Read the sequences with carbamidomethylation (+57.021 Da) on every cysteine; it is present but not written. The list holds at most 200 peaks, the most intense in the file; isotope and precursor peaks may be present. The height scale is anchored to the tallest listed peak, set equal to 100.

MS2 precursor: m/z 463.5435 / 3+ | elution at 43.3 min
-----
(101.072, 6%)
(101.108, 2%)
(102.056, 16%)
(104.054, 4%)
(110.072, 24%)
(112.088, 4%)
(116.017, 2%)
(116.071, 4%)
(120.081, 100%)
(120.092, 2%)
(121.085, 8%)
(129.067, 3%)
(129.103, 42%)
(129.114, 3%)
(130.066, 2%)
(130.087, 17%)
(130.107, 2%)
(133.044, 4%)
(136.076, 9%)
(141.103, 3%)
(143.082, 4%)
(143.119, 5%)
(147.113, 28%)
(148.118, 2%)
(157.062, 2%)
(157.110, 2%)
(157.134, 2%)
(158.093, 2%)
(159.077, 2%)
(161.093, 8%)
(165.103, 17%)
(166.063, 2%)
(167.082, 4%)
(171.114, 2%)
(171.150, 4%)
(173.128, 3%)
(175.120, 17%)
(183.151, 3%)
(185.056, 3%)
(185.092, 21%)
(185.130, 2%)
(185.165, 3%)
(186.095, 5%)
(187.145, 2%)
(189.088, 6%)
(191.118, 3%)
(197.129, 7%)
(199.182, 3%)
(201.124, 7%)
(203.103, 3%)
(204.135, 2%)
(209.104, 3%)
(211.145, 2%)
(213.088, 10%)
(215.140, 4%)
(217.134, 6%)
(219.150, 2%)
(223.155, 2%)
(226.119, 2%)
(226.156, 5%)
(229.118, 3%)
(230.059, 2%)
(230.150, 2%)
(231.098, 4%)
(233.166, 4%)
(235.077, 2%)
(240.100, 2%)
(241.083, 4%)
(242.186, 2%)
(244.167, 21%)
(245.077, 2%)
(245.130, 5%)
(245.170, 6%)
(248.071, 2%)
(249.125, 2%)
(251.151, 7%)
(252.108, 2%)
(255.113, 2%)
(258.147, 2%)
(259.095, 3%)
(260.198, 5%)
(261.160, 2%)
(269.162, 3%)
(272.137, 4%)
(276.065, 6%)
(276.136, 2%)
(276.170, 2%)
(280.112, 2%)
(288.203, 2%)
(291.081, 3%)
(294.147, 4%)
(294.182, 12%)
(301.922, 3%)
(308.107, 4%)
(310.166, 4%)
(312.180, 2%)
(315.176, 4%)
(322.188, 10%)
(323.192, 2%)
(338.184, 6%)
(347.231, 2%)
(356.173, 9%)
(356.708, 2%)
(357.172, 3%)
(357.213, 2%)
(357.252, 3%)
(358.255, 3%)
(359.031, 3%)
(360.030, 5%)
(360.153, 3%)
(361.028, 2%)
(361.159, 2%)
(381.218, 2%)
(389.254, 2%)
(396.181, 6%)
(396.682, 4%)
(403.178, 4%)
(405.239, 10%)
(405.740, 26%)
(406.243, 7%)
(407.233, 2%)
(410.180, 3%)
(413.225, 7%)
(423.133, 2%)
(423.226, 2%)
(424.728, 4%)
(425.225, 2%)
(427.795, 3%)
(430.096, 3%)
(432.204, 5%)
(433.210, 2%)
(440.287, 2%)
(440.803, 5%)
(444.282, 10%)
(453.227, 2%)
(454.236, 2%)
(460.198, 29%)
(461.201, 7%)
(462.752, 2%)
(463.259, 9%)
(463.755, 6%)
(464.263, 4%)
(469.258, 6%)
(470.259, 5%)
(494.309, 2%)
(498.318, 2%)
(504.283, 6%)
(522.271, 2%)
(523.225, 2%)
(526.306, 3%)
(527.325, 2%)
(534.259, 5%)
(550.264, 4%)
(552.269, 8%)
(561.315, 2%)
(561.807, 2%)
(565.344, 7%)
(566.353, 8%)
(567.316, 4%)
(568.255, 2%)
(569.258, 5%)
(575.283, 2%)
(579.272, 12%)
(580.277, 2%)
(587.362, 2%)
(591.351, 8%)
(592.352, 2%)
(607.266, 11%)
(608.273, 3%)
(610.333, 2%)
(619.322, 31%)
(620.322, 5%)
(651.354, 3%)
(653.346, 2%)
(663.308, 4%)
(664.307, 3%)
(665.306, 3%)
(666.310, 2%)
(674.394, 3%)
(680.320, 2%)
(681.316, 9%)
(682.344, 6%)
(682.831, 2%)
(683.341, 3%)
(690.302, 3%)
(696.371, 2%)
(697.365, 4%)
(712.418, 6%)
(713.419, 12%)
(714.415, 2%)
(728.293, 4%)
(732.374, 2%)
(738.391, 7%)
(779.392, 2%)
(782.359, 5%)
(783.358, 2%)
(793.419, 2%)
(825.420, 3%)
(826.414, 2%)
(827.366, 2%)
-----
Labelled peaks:
y1 147.113
y2 294.182
y3 423.226
y4 552.269
y5 681.316
y6 782.359
b2 272.137
b3 403.178
b4 460.198
b5 607.266
y1-18 129.103
y1-17 130.087
y2-18 276.170
y4-18 534.259
y5-18 663.308
b2-17 255.113
b6-18 690.302
b7-18(2+) 410.180
a1 129.114
a4 432.204
a5 579.272
immonium K 101.108
immonium E 102.056
immonium M 104.054
immonium R-17 112.088
immonium F 120.081
immonium F isotope 121.085
y1 isotope 148.118
a4 isotope 433.210
b4 isotope 461.201
a5 isotope 580.277
b5 isotope 608.273
y5-18 isotope 664.307
y6 isotope 783.358
Candidate peptides: {"RDMGFTEEEFK": 0.99}
Calculated monoisotopic mass: 1387.6078 Da
Cleavages seen: 9 of 10
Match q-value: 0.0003
Source protein: Adenosine deaminase (ADA, P00813)
Location: 313-323
Neutral mass: 1387.609 Da
Order not shown by the fragments: R1-D2
Apparently also in the isolation window: DPFAHLPK/2 at m/z 462.75, with b2 213.088, y2 244.167, y3 357.252, y4 494.309, y5 565.344, b5 568.255, y6 712.418

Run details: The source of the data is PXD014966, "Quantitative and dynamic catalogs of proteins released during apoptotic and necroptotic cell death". Organism of origin: Homo sapiens. Sample conditions: time: 1 h; method: label-free. Protein digestion was performed with trypsin. Fragmented using HCD.